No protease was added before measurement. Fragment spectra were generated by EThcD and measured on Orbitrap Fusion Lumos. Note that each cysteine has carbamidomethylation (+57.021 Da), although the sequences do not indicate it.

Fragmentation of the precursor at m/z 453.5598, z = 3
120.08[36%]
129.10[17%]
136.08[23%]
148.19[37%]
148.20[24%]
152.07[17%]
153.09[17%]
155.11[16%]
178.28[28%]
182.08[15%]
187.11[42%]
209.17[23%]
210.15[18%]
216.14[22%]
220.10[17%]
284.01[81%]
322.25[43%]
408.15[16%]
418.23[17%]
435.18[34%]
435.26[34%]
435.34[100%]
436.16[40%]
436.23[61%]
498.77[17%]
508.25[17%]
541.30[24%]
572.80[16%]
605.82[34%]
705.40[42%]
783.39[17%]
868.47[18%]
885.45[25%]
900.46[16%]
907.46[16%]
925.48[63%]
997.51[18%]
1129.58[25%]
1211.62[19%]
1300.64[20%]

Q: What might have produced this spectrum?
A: DVFPTKYGREF (prob. 90%)

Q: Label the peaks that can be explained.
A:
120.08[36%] [immonium F]
129.10[17%] [unassigned]
136.08[23%] [immonium Y]
148.19[37%] [unassigned]
148.20[24%] [unassigned]
152.07[17%] [unassigned]
153.09[17%] [unassigned]
155.11[16%] [unassigned]
178.28[28%] [unassigned]
182.08[15%] [unassigned]
187.11[42%] [a2]
209.17[23%] [unassigned]
210.15[18%] [unassigned]
216.14[22%] [unassigned]
220.10[17%] [unassigned]
284.01[81%] [unassigned]
322.25[43%] [unassigned]
408.15[16%] [unassigned]
418.23[17%] [unassigned]
435.18[34%] [unassigned]
435.26[34%] [unassigned]
435.34[100%] [unassigned]
436.16[40%] [unassigned]
436.23[61%] [unassigned]
498.77[17%] [unassigned]
508.25[17%] [y4]
541.30[24%] [c9²⁺]
572.80[16%] [y9²⁺]
605.82[34%] [c10²⁺]
705.40[42%] [c6]
783.39[17%] [z6]
868.47[18%] [c7]
885.45[25%] [z7+H]
900.46[16%] [y7]
907.46[16%] [unassigned]
925.48[63%] [c8]
997.51[18%] [y8]
1129.58[25%] [z9+H]
1211.62[19%] [unassigned]
1300.64[20%] [unassigned]

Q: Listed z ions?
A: z6.

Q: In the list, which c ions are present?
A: c6, c7, c8, c9 and c10.